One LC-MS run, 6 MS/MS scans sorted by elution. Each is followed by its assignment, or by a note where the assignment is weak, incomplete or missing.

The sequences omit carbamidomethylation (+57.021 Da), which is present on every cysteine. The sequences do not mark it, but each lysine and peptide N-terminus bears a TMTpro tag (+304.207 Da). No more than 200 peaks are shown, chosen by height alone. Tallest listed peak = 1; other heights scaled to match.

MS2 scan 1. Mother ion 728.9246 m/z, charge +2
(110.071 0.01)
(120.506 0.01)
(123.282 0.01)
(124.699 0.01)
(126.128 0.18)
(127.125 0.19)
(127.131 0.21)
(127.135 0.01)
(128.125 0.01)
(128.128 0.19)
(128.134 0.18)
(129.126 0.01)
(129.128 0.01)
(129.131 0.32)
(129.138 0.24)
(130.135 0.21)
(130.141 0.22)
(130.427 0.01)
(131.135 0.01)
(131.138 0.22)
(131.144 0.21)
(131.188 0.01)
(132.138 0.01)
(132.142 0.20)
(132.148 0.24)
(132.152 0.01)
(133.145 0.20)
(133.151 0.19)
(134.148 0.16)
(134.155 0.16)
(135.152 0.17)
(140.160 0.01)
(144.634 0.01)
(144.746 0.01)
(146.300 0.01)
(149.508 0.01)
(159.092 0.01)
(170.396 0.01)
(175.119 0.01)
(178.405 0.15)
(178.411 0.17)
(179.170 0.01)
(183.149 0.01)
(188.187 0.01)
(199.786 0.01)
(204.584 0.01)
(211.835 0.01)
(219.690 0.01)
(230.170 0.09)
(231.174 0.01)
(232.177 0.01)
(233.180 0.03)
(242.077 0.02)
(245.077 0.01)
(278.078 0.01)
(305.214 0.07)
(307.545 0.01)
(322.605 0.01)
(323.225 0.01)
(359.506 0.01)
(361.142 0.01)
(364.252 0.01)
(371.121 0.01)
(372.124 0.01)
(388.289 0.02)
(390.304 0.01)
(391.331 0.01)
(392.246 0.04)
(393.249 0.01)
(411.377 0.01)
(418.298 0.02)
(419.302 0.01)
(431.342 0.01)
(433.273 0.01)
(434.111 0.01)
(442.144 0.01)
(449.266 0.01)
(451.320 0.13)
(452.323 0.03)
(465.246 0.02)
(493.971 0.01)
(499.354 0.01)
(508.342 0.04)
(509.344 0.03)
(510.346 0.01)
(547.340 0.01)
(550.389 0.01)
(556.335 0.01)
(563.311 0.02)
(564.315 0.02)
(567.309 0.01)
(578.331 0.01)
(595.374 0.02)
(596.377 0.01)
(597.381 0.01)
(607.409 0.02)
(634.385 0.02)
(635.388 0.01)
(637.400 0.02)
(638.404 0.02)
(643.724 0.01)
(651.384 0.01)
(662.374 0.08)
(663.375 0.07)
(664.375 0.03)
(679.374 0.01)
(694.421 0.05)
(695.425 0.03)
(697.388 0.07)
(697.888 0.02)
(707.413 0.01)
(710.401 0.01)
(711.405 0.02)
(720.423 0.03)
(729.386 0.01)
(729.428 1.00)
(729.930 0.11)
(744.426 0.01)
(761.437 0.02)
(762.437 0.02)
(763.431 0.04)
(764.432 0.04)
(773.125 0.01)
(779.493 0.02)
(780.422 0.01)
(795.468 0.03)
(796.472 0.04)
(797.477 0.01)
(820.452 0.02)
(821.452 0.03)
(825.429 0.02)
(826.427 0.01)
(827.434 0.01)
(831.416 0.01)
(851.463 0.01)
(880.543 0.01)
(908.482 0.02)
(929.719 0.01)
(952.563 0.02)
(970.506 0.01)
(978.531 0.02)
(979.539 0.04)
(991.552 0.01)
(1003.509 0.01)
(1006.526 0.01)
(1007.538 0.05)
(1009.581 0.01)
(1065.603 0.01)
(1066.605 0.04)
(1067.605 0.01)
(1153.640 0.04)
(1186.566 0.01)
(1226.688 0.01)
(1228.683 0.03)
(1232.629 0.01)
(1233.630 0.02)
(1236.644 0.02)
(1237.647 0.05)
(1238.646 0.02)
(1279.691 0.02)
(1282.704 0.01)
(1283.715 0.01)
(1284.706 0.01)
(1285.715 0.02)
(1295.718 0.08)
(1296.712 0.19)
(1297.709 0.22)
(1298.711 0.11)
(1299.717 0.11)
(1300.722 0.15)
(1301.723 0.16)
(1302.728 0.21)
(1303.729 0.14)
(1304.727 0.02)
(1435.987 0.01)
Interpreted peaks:
  451.320 y1
  637.400 y2
  694.421 y3
  795.468 y4
  1065.603 y8
  392.246 b1
  449.266 b2
  563.311 b4
  662.374 b5
  763.431 b6
  820.452 b7
  1006.526 b8
  991.552 y7-NH3
  364.252 a1
  634.385 a5
  978.531 a8
  159.092 imm(W)
  305.214 cleaved tag
  126.128 reporter
  127.125 reporter
  127.131 reporter
  127.135 reporter
  128.125 reporter
  128.128 reporter
  128.134 reporter
  129.126 reporter
  129.128 reporter
  129.131 reporter
  129.138 reporter
  130.135 reporter
  130.141 reporter
  131.135 reporter
  131.138 reporter
  131.144 reporter
  132.138 reporter
  132.142 reporter
  132.148 reporter
  132.152 reporter
  133.145 reporter
  133.151 reporter
  134.148 reporter
  134.155 reporter
  135.152 reporter
  393.249 b1 iso1
  452.323 y1 iso1
  635.388 a5 iso1
  695.425 y3 iso1
Match: SGGGVTGWK, probability 0.90
Theoretical neutral mass: 1455.8331 Da; Error: +1.1 ppm; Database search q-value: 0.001; Protein: Ras-related protein Rab-10 (RAB10, P61026)

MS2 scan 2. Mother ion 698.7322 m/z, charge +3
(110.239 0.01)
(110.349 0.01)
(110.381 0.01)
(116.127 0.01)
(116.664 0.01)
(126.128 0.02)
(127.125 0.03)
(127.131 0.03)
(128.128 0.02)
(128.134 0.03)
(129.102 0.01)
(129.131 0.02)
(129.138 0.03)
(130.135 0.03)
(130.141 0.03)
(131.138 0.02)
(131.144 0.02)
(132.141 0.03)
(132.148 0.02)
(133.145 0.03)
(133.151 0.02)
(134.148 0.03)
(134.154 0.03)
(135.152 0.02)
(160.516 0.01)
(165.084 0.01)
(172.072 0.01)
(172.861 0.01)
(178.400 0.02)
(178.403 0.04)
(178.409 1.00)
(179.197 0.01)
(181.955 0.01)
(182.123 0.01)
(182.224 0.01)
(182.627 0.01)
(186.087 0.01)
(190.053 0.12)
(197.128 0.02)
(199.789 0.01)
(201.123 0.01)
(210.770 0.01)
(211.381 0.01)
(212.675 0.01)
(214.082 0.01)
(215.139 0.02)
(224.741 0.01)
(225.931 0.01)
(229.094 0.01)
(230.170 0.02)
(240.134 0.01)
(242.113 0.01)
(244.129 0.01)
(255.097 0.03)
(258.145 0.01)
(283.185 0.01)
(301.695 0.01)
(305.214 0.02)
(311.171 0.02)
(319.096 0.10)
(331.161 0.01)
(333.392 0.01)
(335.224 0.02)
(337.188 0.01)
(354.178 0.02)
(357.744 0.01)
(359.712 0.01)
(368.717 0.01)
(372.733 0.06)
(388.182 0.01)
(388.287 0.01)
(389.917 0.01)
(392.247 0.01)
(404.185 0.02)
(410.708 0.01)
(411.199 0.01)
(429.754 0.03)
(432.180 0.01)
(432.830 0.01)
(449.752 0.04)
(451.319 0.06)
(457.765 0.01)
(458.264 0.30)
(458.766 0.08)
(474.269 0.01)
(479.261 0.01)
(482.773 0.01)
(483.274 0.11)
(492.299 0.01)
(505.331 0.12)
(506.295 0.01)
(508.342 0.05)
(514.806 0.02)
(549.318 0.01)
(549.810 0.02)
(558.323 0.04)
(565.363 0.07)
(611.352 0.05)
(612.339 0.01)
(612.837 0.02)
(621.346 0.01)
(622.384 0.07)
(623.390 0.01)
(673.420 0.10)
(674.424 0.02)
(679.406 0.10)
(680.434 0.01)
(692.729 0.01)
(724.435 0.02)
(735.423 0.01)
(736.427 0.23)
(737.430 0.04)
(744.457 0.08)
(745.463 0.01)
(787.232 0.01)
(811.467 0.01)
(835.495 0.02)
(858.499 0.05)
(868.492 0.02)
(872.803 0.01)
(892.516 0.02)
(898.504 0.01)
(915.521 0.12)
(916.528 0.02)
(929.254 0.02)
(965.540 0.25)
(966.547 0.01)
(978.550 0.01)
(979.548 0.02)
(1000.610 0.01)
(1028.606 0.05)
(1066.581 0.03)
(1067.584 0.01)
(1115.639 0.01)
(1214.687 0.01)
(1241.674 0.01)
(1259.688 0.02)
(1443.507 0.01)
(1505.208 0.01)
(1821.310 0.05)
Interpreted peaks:
  451.319 y1
  508.342 y2
  565.363 y3
  283.185 y3²⁺
  622.384 y4
  679.406 y5
  736.427 y6
  368.717 y6²⁺
  835.495 y7
  892.516 y8
  979.548 y9
  1066.581 y10
  392.247 b1
  505.331 b2
  673.420 b4
  744.457 b5
  858.499 b6
  915.521 b7
  1028.606 b8
  1115.639 b9
  1259.688 b11
  1241.674 b11-H2O
  1000.610 a8
  692.729 precursor-H2O³⁺
  172.072 internal GGG
  229.094 internal GGGG
  240.134 internal PAA
  244.129 internal SGV
  258.145 internal GLS
  331.161 internal SSGV
  354.178 internal PAAN
  411.199 internal PAANG
  305.214 cleaved tag
  126.128 reporter
  127.125 reporter
  127.131 reporter
  128.128 reporter
  128.134 reporter
  129.131 reporter
  129.138 reporter
  130.135 reporter
  130.141 reporter
  131.138 reporter
  131.144 reporter
  132.141 reporter
  132.148 reporter
  133.145 reporter
  133.151 reporter
  134.148 reporter
  134.154 reporter
  135.152 reporter
  623.390 y4 iso1
  674.424 b4 iso1
  737.430 y6 iso1
  745.463 b5 iso1
  916.528 b7 iso1
  1067.584 y10 iso1
Match: SLPAANGLSSGVGGGGGK, probability 0.99
Theoretical neutral mass: 2093.1726 Da; Error: +1.0 ppm; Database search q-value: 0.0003; Protein: Nuclear pore complex protein Nup153 (NUP153, P49790)

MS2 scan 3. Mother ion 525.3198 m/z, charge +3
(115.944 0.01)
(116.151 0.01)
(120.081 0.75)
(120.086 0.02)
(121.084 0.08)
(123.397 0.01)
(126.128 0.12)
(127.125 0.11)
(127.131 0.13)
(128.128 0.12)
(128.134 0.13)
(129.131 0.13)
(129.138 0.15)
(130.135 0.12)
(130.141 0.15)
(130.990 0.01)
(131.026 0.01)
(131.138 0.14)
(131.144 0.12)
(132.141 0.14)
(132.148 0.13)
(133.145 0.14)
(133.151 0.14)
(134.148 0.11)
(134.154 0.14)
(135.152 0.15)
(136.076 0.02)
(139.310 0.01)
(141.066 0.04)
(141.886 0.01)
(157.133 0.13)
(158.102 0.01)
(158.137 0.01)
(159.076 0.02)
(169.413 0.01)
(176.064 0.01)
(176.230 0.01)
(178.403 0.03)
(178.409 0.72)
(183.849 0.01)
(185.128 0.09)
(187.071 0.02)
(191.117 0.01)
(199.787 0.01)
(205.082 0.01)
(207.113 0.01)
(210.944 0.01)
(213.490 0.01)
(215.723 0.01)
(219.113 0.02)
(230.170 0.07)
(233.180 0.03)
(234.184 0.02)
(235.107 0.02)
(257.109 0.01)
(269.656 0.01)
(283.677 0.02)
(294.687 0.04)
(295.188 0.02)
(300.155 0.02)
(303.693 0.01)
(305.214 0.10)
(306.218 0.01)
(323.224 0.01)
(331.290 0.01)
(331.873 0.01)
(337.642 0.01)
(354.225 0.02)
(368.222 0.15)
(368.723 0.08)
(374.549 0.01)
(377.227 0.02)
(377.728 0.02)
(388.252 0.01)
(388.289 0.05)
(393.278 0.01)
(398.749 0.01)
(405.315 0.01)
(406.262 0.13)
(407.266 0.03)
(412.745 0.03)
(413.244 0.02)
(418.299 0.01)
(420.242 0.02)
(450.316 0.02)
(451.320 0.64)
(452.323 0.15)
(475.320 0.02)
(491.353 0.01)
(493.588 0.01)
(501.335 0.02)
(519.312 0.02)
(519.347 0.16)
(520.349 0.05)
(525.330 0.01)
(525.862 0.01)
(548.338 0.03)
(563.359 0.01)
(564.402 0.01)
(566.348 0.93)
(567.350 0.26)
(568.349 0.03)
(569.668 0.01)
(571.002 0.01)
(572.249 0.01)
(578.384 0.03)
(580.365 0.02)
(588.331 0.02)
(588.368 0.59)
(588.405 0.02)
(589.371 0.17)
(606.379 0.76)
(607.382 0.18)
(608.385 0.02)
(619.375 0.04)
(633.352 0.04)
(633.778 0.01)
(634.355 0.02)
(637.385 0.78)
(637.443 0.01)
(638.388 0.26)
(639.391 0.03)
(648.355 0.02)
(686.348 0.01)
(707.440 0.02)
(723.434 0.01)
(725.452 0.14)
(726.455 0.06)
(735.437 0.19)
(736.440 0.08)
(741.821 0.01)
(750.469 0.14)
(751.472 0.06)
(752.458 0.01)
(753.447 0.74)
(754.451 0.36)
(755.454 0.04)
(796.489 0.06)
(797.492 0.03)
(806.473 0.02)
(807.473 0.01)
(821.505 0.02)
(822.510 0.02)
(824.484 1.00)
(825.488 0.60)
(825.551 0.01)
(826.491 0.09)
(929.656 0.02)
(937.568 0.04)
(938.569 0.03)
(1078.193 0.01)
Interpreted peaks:
  451.320 y1
  566.348 y2
  283.677 y2²⁺
  637.385 y3
  750.469 y4
  821.505 y5
  406.262 b1
  519.347 b2
  606.379 b3
  753.447 b4
  824.484 b5
  937.568 b6
  548.338 y2-H2O
  619.375 y3-H2O
  501.335 b2-H2O
  588.368 b3-H2O
  735.437 b4-H2O
  806.473 b5-H2O
  491.353 a2
  578.384 a3
  725.452 a4
  796.489 a5
  519.312 precursor-H2O³⁺
  157.133 internal AL-CO
  159.076 internal AD-CO
  185.128 internal AL
  187.071 internal AD
  191.117 internal FA-CO
  207.113 internal SF-CO
  219.113 internal FA
  235.107 internal SF
  300.155 internal LAD
  120.081 imm(F)
  305.214 cleaved tag
  126.128 reporter
  127.125 reporter
  127.131 reporter
  128.128 reporter
  128.134 reporter
  129.131 reporter
  129.138 reporter
  130.135 reporter
  130.141 reporter
  131.138 reporter
  131.144 reporter
  132.141 reporter
  132.148 reporter
  133.145 reporter
  133.151 reporter
  134.148 reporter
  134.154 reporter
  135.152 reporter
  121.084 imm(F) iso1
  158.137 internal AL-CO iso1
  306.218 cleaved tag iso1
  407.266 b1 iso1
  452.323 y1 iso1
  520.349 b2 iso1
  567.350 y2 iso1
  568.349 y2 iso2
  589.371 b3-H2O iso1
  607.382 b3 iso1
  608.385 b3 iso2
  638.388 y3 iso1
  639.391 y3 iso2
  726.455 a4 iso1
  736.440 b4-H2O iso1
  751.472 y4 iso1
  754.451 b4 iso1
  755.454 b4 iso2
  797.492 a5 iso1
  807.473 b5-H2O iso1
  822.510 y5 iso1
  825.488 b5 iso1
  826.491 b5 iso2
  938.569 b6 iso1
Match: TLSFALADK, probability 0.99
Theoretical neutral mass: 1572.9372 Da; Error: +0.2 ppm; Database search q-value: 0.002; Protein: Phosphopentomutase (PGM2, Q96G03)

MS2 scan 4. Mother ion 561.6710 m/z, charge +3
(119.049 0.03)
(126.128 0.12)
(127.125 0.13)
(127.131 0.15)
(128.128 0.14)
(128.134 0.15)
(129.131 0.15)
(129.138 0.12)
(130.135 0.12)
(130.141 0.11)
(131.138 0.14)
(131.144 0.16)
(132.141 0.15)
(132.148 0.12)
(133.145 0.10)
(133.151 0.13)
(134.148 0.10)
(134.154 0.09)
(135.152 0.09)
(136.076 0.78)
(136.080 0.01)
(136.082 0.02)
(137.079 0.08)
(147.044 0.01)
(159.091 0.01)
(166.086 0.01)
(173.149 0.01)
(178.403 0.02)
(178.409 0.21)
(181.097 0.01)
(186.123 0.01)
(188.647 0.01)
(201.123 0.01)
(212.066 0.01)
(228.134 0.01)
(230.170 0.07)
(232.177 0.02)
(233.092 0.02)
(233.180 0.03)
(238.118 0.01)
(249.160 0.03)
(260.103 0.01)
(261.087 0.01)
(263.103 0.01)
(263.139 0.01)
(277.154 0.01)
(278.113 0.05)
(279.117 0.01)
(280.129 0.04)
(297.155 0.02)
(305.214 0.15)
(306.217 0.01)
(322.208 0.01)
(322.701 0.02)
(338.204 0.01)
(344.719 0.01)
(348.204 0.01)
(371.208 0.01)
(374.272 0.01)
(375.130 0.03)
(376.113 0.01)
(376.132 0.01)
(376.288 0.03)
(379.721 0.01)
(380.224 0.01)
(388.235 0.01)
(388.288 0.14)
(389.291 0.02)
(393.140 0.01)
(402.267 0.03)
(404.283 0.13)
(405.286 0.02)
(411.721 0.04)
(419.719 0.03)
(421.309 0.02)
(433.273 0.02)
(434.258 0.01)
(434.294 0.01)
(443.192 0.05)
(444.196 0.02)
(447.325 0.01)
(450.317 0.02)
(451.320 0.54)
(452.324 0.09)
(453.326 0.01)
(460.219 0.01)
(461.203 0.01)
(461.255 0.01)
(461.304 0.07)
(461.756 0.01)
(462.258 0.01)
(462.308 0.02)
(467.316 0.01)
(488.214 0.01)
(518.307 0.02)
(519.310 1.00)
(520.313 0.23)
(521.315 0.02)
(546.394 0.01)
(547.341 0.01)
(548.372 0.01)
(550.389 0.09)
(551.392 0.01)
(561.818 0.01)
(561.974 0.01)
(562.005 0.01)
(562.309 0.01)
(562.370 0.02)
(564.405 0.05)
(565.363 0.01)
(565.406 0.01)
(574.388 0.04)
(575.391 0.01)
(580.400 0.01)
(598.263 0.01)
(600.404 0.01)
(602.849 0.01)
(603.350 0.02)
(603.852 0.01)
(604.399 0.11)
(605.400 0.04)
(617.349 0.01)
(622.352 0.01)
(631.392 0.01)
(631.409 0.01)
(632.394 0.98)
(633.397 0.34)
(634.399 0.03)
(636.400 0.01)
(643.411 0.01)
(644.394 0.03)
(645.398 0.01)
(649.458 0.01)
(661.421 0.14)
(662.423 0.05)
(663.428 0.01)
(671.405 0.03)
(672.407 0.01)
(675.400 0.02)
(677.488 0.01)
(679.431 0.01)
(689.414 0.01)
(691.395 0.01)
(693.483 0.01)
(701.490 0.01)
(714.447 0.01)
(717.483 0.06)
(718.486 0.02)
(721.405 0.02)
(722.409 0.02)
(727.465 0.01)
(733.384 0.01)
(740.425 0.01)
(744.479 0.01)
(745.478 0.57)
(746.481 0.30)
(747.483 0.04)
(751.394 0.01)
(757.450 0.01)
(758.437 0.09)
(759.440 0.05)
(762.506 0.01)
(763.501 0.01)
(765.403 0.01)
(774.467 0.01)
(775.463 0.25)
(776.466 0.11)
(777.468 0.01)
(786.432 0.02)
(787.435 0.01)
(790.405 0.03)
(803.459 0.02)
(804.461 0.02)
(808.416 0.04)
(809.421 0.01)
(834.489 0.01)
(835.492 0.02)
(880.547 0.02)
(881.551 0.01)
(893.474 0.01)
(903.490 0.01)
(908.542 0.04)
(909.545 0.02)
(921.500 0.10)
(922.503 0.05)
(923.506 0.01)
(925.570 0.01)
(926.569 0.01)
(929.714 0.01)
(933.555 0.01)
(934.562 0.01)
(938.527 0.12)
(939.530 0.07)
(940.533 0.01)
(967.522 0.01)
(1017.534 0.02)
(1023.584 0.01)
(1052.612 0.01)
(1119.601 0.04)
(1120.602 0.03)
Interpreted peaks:
  451.320 y1
  564.405 y2
  661.421 y3
  775.463 y4
  388.235 y4²⁺
  938.527 y5
  404.283 b1
  519.310 b2
  632.394 b3
  745.478 b4
  908.542 b5
  1119.601 b7
  434.294 y1-NH3
  546.394 y2-H2O
  643.411 y3-H2O
  644.394 y3-NH3
  322.701 y3-NH3²⁺
  757.450 y4-H2O
  758.437 y4-NH3
  379.721 y4-NH3²⁺
  921.500 y5-NH3
  461.255 y5-NH3²⁺
  727.465 b4-H2O
  376.288 a1
  604.399 a3
  717.483 a4
  880.547 a5
  212.066 internal NN(-17.03)
  249.160 internal LY-CO
  277.154 internal LY
  278.113 internal YN
  375.130 internal YNN(-17.03)
  488.214 internal LYNN(-17.03)
  136.076 imm(Y)
  305.214 cleaved tag
  126.128 reporter
  127.125 reporter
  127.131 reporter
  128.128 reporter
  128.134 reporter
  129.131 reporter
  129.138 reporter
  130.135 reporter
  130.141 reporter
  131.138 reporter
  131.144 reporter
  132.141 reporter
  132.148 reporter
  133.145 reporter
  133.151 reporter
  134.148 reporter
  134.154 reporter
  135.152 reporter
  137.079 imm(Y) iso1
  279.117 internal YN iso1
  306.217 cleaved tag iso1
  376.132 internal YNN(-17.03) iso1
  380.224 y4-NH3²⁺ iso1
  405.286 b1 iso1
  452.324 y1 iso1
  453.326 y1 iso2
  461.756 y5-NH3²⁺ iso1
  462.258 y5-NH3²⁺ iso2
  520.313 b2 iso1
  521.315 b2 iso2
  565.406 y2 iso1
  605.400 a3 iso1
  633.397 b3 iso1
  634.399 b3 iso2
  645.398 y3-NH3 iso1
  662.423 y3 iso1
  663.428 y3 iso2
  718.486 a4 iso1
  746.481 b4 iso1
  747.483 b4 iso2
  759.440 y4-NH3 iso1
  776.466 y4 iso1
  777.468 y4 iso2
  881.551 a5 iso1
  909.545 b5 iso1
  922.503 y5-NH3 iso1
  923.506 y5-NH3 iso2
  939.530 y5 iso1
  940.533 y5 iso2
  1120.602 b7 iso1
Match: VDILYNN(-17.03)IK, probability 0.75

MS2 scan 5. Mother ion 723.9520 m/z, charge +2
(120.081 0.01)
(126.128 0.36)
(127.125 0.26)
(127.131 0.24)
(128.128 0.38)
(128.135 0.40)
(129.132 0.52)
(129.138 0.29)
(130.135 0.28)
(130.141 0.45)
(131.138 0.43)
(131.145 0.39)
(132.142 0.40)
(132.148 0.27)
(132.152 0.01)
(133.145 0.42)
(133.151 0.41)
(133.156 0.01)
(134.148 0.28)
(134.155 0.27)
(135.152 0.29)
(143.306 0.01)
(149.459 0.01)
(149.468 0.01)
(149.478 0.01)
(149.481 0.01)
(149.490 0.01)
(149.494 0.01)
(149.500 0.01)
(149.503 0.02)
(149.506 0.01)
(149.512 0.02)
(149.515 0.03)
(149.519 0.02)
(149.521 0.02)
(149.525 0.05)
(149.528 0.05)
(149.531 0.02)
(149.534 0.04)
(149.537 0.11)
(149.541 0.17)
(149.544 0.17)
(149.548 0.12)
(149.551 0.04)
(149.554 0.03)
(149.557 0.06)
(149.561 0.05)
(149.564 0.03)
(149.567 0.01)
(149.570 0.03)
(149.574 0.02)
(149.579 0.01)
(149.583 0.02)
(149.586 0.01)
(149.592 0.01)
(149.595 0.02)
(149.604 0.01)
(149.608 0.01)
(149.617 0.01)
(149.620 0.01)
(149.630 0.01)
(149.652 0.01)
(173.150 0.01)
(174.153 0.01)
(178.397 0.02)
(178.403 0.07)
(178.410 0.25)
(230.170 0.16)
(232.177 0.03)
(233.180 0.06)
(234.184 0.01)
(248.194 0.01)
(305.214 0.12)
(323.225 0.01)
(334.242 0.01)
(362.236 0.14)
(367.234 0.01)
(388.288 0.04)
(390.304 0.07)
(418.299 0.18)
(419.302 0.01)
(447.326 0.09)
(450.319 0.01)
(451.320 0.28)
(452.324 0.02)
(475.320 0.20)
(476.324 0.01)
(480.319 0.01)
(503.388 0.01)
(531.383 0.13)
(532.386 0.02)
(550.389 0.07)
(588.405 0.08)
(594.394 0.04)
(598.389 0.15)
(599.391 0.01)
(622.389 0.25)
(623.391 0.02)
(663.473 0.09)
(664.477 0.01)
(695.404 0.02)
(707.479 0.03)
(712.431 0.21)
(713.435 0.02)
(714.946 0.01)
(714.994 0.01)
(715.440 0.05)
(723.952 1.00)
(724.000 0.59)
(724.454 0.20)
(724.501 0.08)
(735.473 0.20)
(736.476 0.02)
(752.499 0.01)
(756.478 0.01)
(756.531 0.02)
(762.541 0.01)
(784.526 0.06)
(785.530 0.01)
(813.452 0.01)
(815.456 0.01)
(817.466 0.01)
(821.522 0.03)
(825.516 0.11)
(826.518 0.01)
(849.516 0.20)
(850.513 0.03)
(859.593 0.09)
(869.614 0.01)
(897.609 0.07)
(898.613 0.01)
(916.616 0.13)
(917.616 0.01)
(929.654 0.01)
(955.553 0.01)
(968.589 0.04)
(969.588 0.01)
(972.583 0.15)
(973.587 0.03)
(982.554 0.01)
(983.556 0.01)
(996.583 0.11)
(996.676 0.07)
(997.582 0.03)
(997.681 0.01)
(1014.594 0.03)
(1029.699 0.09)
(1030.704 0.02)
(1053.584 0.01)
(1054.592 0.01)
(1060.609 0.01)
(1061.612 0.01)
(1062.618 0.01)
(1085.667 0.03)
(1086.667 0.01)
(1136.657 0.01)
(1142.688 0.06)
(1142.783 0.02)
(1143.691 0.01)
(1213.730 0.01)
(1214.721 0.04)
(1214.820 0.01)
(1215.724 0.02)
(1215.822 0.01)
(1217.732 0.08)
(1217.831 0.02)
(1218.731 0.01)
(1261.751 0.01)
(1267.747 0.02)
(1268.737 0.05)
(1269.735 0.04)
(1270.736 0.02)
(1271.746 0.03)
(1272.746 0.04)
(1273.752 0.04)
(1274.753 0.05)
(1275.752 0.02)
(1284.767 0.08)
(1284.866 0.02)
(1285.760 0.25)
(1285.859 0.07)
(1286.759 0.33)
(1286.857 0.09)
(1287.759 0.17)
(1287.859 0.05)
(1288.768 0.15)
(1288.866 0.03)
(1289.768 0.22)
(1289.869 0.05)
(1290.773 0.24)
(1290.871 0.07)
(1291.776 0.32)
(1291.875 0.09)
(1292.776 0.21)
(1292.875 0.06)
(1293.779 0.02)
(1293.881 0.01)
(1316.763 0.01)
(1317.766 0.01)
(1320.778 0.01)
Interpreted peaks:
  451.320 y1
  598.389 y2
  712.431 y3
  825.516 y4
  972.583 y5
  1085.667 y6
  362.236 b1
  475.320 b2
  622.389 b3
  735.473 b4
  849.516 b5
  996.583 b6
  695.404 y3-NH3
  955.553 y5-NH3
  334.242 a1
  447.326 a2
  594.394 a3
  707.479 a4
  821.522 a5
  968.589 a6
  714.946 precursor-H2O²⁺
  715.440 precursor-NH3²⁺
  723.952 precursor²⁺
  120.081 imm(F)
  305.214 cleaved tag
  126.128 reporter
  127.125 reporter
  127.131 reporter
  128.128 reporter
  128.135 reporter
  129.132 reporter
  129.138 reporter
  130.135 reporter
  130.141 reporter
  131.138 reporter
  131.145 reporter
  132.142 reporter
  132.148 reporter
  132.152 reporter
  133.145 reporter
  133.151 reporter
  133.156 reporter
  134.148 reporter
  134.155 reporter
  135.152 reporter
  452.324 y1 iso1
  476.324 b2 iso1
  599.391 y2 iso1
  623.391 b3 iso1
  713.435 y3 iso1
  724.454 precursor²⁺ iso1
  736.476 b4 iso1
  826.518 y4 iso1
  850.513 b5 iso1
  969.588 a6 iso1
  973.587 y5 iso1
  997.582 b6 iso1
  1086.667 y6 iso1
Match: GIFLNFK, probability 0.99
Theoretical neutral mass: 1445.8892 Da; Error: +0.2 ppm; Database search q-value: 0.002; Protein: Glycine--tRNA ligase (GARS1, P41250)

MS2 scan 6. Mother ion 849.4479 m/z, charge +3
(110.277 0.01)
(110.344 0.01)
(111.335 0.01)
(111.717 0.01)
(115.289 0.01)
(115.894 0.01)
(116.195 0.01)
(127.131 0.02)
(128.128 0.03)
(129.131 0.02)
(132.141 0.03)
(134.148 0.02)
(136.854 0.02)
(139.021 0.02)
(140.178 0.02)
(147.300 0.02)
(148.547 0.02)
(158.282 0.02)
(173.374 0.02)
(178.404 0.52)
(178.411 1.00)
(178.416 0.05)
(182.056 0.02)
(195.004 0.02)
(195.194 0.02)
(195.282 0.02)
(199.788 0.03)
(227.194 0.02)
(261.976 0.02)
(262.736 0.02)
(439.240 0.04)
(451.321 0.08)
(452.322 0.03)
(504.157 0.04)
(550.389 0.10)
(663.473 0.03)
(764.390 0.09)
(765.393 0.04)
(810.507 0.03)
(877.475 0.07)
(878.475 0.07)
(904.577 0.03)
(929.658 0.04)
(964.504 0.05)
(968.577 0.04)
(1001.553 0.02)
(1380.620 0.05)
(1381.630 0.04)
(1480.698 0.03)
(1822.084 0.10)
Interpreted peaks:
  451.321 y1
  550.389 y2
  663.473 y3
  810.507 y4
  968.577 y6
  764.390 b5
  877.475 b6
  964.504 b7
  1380.620 b11
  904.577 y6-CH4SO
  127.131 reporter
  128.128 reporter
  129.131 reporter
  132.141 reporter
  134.148 reporter
  452.322 y1 iso1
  765.393 b5 iso1
  878.475 b6 iso1
  1381.630 b11 iso1
Match: D(-18.01)GGTFISDADDVVSAM(+15.99)IVK, probability 0.45 / DGGT(-18.01)FISDADDVVSAM(+15.99)IVK, probability 0.40
Protein: Protein IWS1 homolog (IWS1, Q96ST2)

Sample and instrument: The sample analysed here came from Homo sapiens. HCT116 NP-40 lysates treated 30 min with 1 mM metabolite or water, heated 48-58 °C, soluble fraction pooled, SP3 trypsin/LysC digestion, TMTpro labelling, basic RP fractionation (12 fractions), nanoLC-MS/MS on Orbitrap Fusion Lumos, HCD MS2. Experimental condition: strain: HCT116; material: cell lysate; extract: soluble fraction after 48-58 °C heat gradient; multiplexed treatments: water control, O-acetyl-ADP-ribose, ADP-ribose, nicotinamide, NAD, AMP (1 mM each). Protease for the digest: trypsin. MS instrument: Orbitrap Fusion Lumos | fragmentation: HCD.